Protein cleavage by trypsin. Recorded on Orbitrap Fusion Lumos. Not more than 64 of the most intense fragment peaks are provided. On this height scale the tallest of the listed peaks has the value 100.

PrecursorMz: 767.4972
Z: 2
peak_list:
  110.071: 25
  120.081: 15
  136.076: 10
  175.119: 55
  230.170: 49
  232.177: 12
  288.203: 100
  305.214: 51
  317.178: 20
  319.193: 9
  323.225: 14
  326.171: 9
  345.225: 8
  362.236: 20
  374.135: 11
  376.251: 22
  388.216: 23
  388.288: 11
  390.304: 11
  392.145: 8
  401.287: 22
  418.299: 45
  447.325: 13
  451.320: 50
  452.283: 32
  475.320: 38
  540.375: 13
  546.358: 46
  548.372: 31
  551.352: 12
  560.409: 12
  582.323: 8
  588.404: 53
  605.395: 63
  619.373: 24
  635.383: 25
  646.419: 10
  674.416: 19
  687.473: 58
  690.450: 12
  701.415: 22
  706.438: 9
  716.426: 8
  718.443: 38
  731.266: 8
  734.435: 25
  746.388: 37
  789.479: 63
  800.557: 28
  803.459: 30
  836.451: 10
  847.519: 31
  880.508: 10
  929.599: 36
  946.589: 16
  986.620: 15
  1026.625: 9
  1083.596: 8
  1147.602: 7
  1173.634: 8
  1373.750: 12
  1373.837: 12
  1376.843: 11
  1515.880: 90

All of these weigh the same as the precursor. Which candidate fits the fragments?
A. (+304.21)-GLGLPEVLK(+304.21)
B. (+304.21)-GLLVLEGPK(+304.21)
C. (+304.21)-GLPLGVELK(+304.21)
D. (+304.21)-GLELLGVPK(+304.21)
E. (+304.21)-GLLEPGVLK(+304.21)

B, sequence (+304.21)-GLLVLEGPK(+304.21). Ion matches (b and y): 3 for A, 13 for B, 3 for C, 5 for D and 5 for E.

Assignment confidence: near certain
Peaks accounted for:
451.32: y1
548.37: y2
605.40: y3
734.44: y4
847.52: y5
946.59: y6
362.24: b1
475.32: b2
588.40: b3
687.47: b4
800.56: b5
929.60: b6
986.62: b7
716.43: y4-H2O
447.33: a2
560.41: a3
305.21: intact tag